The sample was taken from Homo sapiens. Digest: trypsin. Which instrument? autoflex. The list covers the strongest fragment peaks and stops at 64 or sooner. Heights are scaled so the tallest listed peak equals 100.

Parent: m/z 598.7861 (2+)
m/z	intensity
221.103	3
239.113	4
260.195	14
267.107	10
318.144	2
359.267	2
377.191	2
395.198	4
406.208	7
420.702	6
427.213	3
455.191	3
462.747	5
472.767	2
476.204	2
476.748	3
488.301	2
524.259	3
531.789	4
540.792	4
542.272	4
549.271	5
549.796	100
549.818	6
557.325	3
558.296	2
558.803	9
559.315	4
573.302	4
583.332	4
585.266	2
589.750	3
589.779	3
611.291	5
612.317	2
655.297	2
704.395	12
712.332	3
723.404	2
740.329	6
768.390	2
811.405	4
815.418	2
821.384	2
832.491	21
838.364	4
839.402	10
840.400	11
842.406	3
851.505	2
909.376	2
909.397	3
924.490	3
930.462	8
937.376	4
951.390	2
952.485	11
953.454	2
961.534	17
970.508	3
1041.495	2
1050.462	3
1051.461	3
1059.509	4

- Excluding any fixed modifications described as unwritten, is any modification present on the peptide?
  Yes, modified as follows: phosphorylation on S5.

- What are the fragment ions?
  260.195 is y2, 359.267 is y3, 488.301 is y4, 655.297 is y5, 930.462 is y7, 1059.509 is y8, 267.107 is b2, 395.198 is b3, 542.272 is b4, 937.376 is b7, 1050.462 is b8, 557.325 is y5-H3PO4, 704.395 is y6-H3PO4, 832.491 is y7-H3PO4, 961.534 is y8-H3PO4, 1041.495 is y8-H2O, 377.191 is b3-H2O, 524.259 is b4-H2O, 611.291 is b5-H3PO4, 740.329 is b6-H3PO4, 839.402 is b7-H3PO4, 952.485 is b8-H3PO4, 476.748 is b8-H3PO4 2+, 239.113 is a2, 909.376 is a7, 549.796 is precursor-H3PO4 2+, 589.779 is precursor-H2O 2+, 840.400 is b7-H3PO4 iso1, 1051.461 is b8 iso1

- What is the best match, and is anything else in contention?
  HEKFS[Phospho]EVLK
Match probability: 0.99